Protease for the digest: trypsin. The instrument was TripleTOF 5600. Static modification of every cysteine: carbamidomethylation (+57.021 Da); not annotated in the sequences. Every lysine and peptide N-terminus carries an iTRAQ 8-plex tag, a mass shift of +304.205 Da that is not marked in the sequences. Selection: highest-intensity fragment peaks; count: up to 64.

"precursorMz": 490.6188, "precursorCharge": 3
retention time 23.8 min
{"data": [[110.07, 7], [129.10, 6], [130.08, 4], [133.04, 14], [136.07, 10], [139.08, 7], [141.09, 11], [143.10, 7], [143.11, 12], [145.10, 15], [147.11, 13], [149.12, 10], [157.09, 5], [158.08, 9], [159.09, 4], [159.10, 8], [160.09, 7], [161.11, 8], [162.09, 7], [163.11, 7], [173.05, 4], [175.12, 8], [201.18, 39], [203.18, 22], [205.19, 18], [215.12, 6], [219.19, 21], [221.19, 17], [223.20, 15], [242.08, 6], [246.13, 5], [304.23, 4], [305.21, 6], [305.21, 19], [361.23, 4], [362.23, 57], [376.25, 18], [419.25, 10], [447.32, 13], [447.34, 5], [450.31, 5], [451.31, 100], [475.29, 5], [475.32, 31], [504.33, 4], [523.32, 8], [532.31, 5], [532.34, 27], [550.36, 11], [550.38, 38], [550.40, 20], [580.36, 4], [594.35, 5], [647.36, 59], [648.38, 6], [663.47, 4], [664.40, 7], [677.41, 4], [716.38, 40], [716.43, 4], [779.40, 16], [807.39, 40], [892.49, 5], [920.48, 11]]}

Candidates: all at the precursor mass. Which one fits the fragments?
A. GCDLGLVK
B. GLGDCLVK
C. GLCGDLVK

B; GLGDCLVK.

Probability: 0.90
Peak labels: 133.04 -> imm(C(cam)) | 173.05 -> internal GD | 305.21 -> whole tag | 362.23 -> b1 | 447.32 -> a2 | 451.31 -> y1 | 475.32 -> b2 | 504.33 -> a3 | 532.34 -> b3 | 550.38 -> y2 | 647.36 -> b4 | 663.47 -> y3 | 779.40 -> a5 | 807.39 -> b5 | 920.48 -> b6